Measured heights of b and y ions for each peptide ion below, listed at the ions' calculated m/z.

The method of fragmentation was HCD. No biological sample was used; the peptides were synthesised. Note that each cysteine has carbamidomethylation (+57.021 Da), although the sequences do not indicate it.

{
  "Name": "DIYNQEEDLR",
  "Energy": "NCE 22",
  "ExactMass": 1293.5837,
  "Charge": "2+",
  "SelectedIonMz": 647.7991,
  "mz_values": [1120.479, 1066.480, 1007.395, 903.417, 892.368, 789.374, 763.326, 661.315, 634.283, 590.286, 533.744, 532.273, 506.225, 452.212, 403.230, 395.190, 392.182, 288.203, 229.118, 175.119],
  "intensity_values": [1, 47, 3, 47, 2, 25, 4, 30, 10, 3, 100, 14, 6, 5, 9, 1, 15, 16, 38, 8],
  "label": ["b9", "y8", "b8", "y7", "b7", "y6", "b6", "y5", "b5", "y9^2", "y8^2", "y4", "b4", "y7^2", "y3", "y6^2", "b3", "y2", "b2", "y1"]
}

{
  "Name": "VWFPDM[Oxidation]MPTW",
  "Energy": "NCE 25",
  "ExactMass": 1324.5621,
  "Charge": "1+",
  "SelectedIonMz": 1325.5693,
  "mz_values": [1226.501, 1121.479, 1040.422, 1020.432, 923.379, 893.353, 796.300, 792.339, 681.273, 534.238, 530.276, 433.223, 403.198, 306.145, 286.155],
  "intensity_values": [2, 5, 48, 1, 55, 100, 1, 8, 4, 5, 1, 2, 11, 1, 3],
  "label": ["y9", "b9", "y8", "b8", "b7", "y7", "y6", "b6", "y5", "y4", "b4", "b3", "y3", "y2", "b2"]
}

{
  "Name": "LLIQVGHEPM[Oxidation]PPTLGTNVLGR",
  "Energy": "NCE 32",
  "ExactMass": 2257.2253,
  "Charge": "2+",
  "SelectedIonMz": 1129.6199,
  "mz_values": [1691.853, 1634.832, 1497.773, 1368.730, 1134.598, 1124.642, 1016.536, 959.994, 895.965, 890.509, 846.430, 761.467, 716.405, 684.869, 567.386, 562.825, 468.318, 345.224, 340.259, 232.140, 227.175, 175.119],
  "intensity_values": [20, 7, 16, 100, 19, 60, 11, 7, 7, 75, 8, 16, 17, 10, 9, 10, 14, 7, 9, 8, 23, 16],
  "label": ["y16", "y15", "y14", "y13", "b10", "y11", "y19^2", "y18^2", "y17^2", "b8", "y16^2", "b7", "y7", "y13^2", "b5", "y11^2", "b4", "y3", "b3", "y2", "b2", "y1"]
}

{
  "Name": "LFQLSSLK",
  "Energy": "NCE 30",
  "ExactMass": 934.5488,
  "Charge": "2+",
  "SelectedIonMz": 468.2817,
  "mz_values": [822.472, 675.404, 547.345, 434.261, 411.740, 389.218, 347.229, 261.160, 260.197, 147.113],
  "intensity_values": [68, 100, 60, 43, 7, 17, 17, 36, 15, 38],
  "label": ["y7", "y6", "y5", "y4", "y7^2", "b3", "y3", "b2", "y2", "y1"]
}

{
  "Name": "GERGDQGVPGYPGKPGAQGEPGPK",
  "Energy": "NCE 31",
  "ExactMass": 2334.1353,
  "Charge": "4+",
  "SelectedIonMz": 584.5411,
  "mz_values": [1219.643, 1139.564, 1122.590, 1065.569, 953.444, 937.474, 840.421, 799.369, 783.400, 768.894, 720.367, 712.362, 700.301, 691.857, 643.279, 610.325, 584.304, 561.799, 558.757, 533.288, 527.282, 515.221, 512.932, 499.248, 469.241, 461.574, 448.715, 407.219, 400.194, 400.188, 398.240, 350.654, 343.172, 322.143, 301.187, 258.114, 244.166, 187.071, 147.113],
  "intensity_values": [5, 4, 2, 1, 3, 33, 3, 57, 2, 100, 16, 3, 58, 14, 5, 87, 38, 4, 1, 3, 1, 8, 81, 1, 7, 3, 1, 5, 6, 6, 24, 4, 1, 1, 2, 1, 2, 2, 1],
  "label": ["y13", "y23^2", "y12", "y11", "b10", "y10", "y9", "b8", "y8", "y16^2", "y15^2", "y7", "b7", "y14^2", "b6", "y13^2", "y6", "y12^2", "b11^2", "y11^2", "y5", "b5", "y16^3", "b15^3", "y10^2", "y14^3", "b9^2", "y13^3", "b4", "b8^2", "y4", "b7^2", "b3", "b6^2", "y3", "b5^2", "y2", "b2", "y1"]
}

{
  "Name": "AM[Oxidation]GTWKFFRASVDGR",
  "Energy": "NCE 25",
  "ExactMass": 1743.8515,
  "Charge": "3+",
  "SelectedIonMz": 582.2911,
  "mz_values": [763.897, 757.366, 735.386, 684.862, 604.305, 591.823, 571.284, 527.775, 454.241, 377.149, 276.101, 232.140, 219.080, 175.119],
  "intensity_values": [74, 37, 8, 20, 4, 9, 16, 14, 5, 5, 5, 100, 15, 4],
  "label": ["y13^2", "b13^2", "y12^2", "y11^2", "y6", "y10^2", "b9^2", "y9^2", "y8^2", "b4", "b3", "y2", "b2", "y1"]
}

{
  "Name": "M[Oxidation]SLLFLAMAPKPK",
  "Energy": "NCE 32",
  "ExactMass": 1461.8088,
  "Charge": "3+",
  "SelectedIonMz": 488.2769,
  "mz_values": [855.512, 792.432, 742.428, 721.395, 671.391, 608.311, 540.350, 501.794, 469.313, 461.243, 372.261, 371.718, 348.159, 336.199, 270.679, 244.166, 235.160, 235.075, 147.113],
  "intensity_values": [25, 16, 59, 10, 58, 17, 56, 8, 100, 10, 11, 9, 26, 10, 7, 86, 9, 18, 31],
  "label": ["y8", "b7", "y7", "b6", "y6", "b5", "y5", "y9^2", "y4", "b4", "y3", "y7^2", "b3", "y6^2", "y5^2", "y2", "y4^2", "b2", "y1"]
}

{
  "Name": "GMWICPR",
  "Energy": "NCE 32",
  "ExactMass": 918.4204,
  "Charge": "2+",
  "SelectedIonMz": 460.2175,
  "mz_values": [731.366, 545.286, 488.233, 432.202, 375.149, 366.187, 273.147, 272.172, 189.069, 175.119],
  "intensity_values": [85, 100, 1, 66, 7, 3, 1, 37, 8, 9],
  "label": ["y5", "y4", "b4", "y3", "b3", "y5^2", "y4^2", "y2", "b2", "y1"]
}

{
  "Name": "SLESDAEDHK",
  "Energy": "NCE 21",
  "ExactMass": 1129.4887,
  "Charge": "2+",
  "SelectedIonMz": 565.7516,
  "mz_values": [984.391, 930.380, 847.332, 801.337, 732.305, 714.305, 599.278, 532.225, 528.241, 522.236, 465.694, 417.198, 401.172, 399.199, 330.166, 284.172, 201.123, 147.113],
  "intensity_values": [6, 100, 7, 70, 2, 20, 16, 7, 6, 16, 68, 4, 3, 7, 28, 13, 76, 4],
  "label": ["b9", "y8", "b8", "y7", "b7", "y6", "y5", "b5", "y4", "y9^2", "y8^2", "b4", "y7^2", "y3", "b3", "y2", "b2", "y1"]
}

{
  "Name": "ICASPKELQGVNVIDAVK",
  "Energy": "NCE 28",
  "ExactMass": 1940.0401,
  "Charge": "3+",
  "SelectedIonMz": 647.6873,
  "mz_values": [914.485, 899.466, 834.470, 798.951, 786.381, 758.441, 755.435, 698.866, 649.332, 545.329, 432.245, 432.191, 345.159, 317.218, 274.122, 147.113],
  "intensity_values": [73, 13, 100, 26, 16, 44, 42, 8, 10, 22, 8, 9, 11, 7, 46, 24],
  "label": ["y17^2", "b8", "y16^2", "y15^2", "b7", "y7", "y14^2", "b13^2", "b12^2", "y5", "y4", "b4", "b3", "y3", "b2", "y1"]
}